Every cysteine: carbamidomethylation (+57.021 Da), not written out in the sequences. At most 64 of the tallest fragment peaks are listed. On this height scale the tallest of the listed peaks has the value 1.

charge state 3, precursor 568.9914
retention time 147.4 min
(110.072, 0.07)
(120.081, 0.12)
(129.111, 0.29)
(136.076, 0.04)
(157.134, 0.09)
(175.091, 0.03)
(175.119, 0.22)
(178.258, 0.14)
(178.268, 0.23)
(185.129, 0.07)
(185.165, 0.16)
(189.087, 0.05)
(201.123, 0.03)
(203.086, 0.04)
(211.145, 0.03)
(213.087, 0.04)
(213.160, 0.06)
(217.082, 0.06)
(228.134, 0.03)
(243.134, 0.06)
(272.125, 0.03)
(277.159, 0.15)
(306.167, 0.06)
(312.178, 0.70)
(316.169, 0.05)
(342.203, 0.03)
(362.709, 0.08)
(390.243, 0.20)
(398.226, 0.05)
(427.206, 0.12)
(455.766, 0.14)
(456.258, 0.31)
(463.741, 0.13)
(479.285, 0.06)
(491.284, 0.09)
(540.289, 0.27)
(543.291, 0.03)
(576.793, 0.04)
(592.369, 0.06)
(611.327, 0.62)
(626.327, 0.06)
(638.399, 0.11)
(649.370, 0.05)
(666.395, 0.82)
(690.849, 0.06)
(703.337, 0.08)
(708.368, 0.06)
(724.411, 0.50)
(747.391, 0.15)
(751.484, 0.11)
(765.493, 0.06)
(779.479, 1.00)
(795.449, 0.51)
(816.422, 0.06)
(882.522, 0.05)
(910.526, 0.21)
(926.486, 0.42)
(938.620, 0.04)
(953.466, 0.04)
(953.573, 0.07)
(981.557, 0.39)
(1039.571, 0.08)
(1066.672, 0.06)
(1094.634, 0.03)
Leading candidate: RGEIPLLMALAIDHR 0.99
Mods: none
Formula: C75H129N23O20S
Calculated mass: 1703.9505 Da
Precursor mass error: +1.1 ppm
Explained intensity: 76%
Species: Rhizobium etli
Measured neutral mass: 1703.952 Da
Order taken from the database: R1-I4
Fragment annotation: [(110.072, "Imm-H"), (157.134, "internal AL-28"), (175.091, "internal MA-28"), (175.119, "y1"), (185.129, "internal AL"), (203.086, "internal MA"), (211.145, "internal IP"), (243.134, "internal EI"), (277.159, "b5^2"), (306.167, "y5^2"), (312.178, "y2"), (316.169, "internal LMA"), (362.709, "y6^2"), (390.243, "b7^2"), (398.226, "y7^2"), (427.206, "y3"), (455.766, "b8^2"), (456.258, "b4"), (491.284, "b9^2"), (540.289, "y4"), (611.327, "y5"), (638.399, "a6"), (649.370, "b6-17"), (666.395, "b6"), (724.411, "y6"), (751.484, "a7"), (779.479, "b7"), (795.449, "y7"), (882.522, "a8"), (910.526, "b8"), (926.486, "y8"), (981.557, "b9"), (1039.571, "y9"), (1094.634, "b10")]

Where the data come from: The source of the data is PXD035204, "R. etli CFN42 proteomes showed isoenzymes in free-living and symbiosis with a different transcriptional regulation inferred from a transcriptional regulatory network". The sample was obtained from Rhizobium etli CFN 42. Recorded for this sample: strain: CFN42; material: free-living cells; setting: free-living culture; time: 6 h growth; medium: minimal medium with ammonium chloride and succinate. Peptides were generated by digestion with trypsin. Instrument: LTQ (fragmentation by HCD).